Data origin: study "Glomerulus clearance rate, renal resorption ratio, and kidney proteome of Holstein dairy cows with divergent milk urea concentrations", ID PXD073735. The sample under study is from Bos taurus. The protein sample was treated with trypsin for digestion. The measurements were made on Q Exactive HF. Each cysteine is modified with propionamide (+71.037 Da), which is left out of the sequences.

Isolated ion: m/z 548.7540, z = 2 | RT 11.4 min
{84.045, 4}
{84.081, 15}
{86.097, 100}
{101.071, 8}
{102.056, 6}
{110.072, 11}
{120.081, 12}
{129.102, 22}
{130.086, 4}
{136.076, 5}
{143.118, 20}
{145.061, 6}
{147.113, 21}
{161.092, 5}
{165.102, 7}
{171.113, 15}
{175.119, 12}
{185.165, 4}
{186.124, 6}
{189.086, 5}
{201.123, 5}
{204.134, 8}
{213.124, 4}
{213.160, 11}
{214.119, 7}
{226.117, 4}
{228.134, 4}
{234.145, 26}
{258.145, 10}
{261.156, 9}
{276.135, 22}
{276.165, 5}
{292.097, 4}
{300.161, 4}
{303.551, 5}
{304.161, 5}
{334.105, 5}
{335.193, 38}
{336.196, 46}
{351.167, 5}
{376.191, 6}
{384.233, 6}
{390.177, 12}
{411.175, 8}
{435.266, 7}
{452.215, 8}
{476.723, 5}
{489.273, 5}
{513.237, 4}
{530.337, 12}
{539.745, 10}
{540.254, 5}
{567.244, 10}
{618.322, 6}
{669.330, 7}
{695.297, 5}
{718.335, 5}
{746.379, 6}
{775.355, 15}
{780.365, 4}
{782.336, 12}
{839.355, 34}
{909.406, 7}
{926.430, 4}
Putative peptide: SGLGSQDTM(+15.99)GK - 90%
PTMs: oxidation on M9 | Theoretical neutral mass: 1095.4866 Da | Precursor error: +6.2 ppm | Bonds covered: 9 of 10 | From protein: Myosin light chain kinase, smooth muscle (MYLK, A0AAA9SPU5) | Location: 403-413 | Protein's organism: Bos taurus | Observed mass: 1095.493 Da
Interpreted peaks: Imm-L/I at 86.097 | y8+ at 839.355 | y1-H2O+ at 129.102 | y1+ at 147.113 | Imm-K-NH3 at 84.081 | y8-CH4SO+ at 775.355 | y7+ at 782.336 | b3+ at 258.145 | p-H2O++ at 539.745 | y5+ at 567.244 | y2+ at 204.134 | y8-H2O++ at 411.175 | y4+ at 452.215 | Imm-Q at 101.071 | b2+ at 145.061 | y2-H2O+ at 186.124 | y7-CH4SO+ at 718.335 | y6+ at 695.297 | y3+ at 351.167 | y9++ at 476.723 | Imm-Q-NH3 at 84.045 | y1-NH3+ at 130.086 | b6-NH3+ at 513.237 | internal GLG at 228.134